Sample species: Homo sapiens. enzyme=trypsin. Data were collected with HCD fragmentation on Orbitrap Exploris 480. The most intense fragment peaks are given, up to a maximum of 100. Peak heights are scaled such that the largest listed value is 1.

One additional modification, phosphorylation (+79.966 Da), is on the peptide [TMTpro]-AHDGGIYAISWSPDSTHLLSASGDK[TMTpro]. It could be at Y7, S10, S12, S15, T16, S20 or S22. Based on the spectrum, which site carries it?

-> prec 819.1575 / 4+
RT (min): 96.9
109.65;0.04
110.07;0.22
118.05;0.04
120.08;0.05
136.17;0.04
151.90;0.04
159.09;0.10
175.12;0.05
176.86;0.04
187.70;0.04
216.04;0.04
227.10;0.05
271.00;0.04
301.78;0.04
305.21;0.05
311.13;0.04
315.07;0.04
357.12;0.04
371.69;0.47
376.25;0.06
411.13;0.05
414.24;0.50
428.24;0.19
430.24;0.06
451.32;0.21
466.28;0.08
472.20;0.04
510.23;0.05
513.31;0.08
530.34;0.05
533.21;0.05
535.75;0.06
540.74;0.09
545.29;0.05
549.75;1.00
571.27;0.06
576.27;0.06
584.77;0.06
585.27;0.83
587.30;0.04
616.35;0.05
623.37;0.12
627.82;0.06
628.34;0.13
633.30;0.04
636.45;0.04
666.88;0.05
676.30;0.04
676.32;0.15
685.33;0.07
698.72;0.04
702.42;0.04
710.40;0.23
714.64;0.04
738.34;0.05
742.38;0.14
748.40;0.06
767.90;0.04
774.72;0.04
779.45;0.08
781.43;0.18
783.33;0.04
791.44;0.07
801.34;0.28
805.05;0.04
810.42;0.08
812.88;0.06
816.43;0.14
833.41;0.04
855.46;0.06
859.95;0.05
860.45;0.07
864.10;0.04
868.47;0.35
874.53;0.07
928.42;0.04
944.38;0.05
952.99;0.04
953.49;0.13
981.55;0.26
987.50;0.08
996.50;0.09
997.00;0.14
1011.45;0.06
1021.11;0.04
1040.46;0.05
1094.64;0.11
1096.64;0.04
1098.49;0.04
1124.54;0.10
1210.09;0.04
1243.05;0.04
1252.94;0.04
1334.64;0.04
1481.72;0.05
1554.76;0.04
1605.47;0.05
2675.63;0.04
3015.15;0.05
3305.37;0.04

Fits Y7, not S10: b7^2 at 549.75, b8^2 at 585.27 and y16^2 at 996.50. The fragment evidence, b7^2 at 549.75, b8^2 at 585.27 and y16^2 at 996.50, agrees with Y7 but not with S12. On the basis of b7^2 at 549.75, b8^2 at 585.27 and y13^2 at 816.43, the site that fits is Y7, not S15. It sits on Y7: [TMTpro]-AHDGGIY[Phospho]AISWSPDSTHLLSASGDK[TMTpro].

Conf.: 99%
Peaks accounted for: b7^2 at 549.75, b8^2 at 585.27, b5^2 at 371.69, y6 at 868.47, y7 at 981.55, y4 at 710.40, Imm-H at 110.07, y1 at 451.32, b6^2 at 428.24, y5 at 781.43, b10-H2O^2 at 676.32, y16^2 M+1 at 997.00, y13^2 at 816.43, b5 at 742.38, b3 at 628.34, y3 at 623.37, y8 at 1094.64, Imm-W at 159.09, b7-H2O^2 at 540.74, y16^2 at 996.50, b2 at 513.31, y16-H2O^2 at 987.50, y14^2 M+1 at 860.45, b10^2 at 685.33, b8-H2O^2 at 576.27, b1 at 376.25, b6 at 855.46, b12-H2O^2 at 812.88, y10^2 at 666.88, intact tag at 305.21, y9^2 at 616.35, y14^2 at 859.95, y19^2 at 1210.09, y12^2 at 767.90, b7 at 1098.49, y15^2 at 952.99, Imm-Y(ph) at 216.04, internal Y[Phospho]A at 315.07, internal IY[Phospho] at 357.12